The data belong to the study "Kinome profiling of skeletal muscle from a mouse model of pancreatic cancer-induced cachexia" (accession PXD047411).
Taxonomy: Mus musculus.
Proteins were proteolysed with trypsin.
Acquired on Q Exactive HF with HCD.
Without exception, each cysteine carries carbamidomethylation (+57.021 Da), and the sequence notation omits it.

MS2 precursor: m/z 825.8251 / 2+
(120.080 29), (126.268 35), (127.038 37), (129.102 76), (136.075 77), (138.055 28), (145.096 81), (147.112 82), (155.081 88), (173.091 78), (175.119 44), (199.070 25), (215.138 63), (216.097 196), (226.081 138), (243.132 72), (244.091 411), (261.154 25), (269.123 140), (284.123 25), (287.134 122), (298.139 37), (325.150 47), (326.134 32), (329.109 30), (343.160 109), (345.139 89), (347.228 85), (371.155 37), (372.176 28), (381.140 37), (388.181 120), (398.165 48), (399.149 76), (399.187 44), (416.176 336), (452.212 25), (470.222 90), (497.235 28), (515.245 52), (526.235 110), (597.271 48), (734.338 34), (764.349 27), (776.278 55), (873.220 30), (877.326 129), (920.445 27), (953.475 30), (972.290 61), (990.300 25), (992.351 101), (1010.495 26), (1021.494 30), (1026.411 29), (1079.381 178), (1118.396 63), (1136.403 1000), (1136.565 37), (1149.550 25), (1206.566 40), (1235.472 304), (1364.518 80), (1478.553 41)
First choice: no confident match
Neutral mass: 1649.636 Da